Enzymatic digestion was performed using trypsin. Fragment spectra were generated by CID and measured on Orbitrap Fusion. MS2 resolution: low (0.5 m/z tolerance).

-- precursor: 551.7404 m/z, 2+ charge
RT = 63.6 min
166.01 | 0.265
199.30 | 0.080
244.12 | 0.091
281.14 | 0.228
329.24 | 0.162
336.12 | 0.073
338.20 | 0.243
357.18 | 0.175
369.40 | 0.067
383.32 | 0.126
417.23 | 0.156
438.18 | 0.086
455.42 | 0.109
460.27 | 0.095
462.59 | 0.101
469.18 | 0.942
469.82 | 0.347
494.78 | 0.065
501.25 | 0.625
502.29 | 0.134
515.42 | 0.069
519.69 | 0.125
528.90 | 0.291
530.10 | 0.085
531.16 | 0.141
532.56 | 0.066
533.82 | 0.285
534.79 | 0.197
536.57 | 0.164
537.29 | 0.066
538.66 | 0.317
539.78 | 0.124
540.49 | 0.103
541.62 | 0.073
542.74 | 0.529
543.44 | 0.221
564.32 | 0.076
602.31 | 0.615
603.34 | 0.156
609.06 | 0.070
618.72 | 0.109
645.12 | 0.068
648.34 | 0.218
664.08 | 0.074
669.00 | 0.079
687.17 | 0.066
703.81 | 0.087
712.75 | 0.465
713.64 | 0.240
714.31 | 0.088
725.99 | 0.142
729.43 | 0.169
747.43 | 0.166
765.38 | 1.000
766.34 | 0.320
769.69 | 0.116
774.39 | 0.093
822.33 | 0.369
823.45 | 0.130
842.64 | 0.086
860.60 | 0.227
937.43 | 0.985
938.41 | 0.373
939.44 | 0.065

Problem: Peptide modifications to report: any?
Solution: Negative.

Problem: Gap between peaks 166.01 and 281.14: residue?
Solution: Peak-to-peak difference 115.13; matches aspartate (D), residue mass 115.03.

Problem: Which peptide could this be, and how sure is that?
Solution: DGRSWYGDF, 0.99

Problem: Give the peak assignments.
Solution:
166.01: y1
281.14: y2
329.24: b3
338.20: y3
383.32: b6^2+
469.18: b8^2+
501.25: y4
502.29: y4 iso1
542.74: p-H2O^2+
602.31: b5
603.34: b5 iso1
747.43: b6-H2O
765.38: b6
766.34: b6 iso1
774.39: y6
822.33: b7
823.45: b7 iso1
937.43: b8
938.41: b8 iso1

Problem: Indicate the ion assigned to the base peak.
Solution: The m/z 765.38 peak is b6, meaning the first 6 residues (DGRSWY), charge 1+.

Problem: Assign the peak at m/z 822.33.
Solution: m/z 822.33 is due to b7, that is, the first 7 residues (DGRSWYG), charge 1+.

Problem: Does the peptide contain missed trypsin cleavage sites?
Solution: After R3; 1 in total.

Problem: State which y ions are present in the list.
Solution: y1, y2, y3, y4 and y6.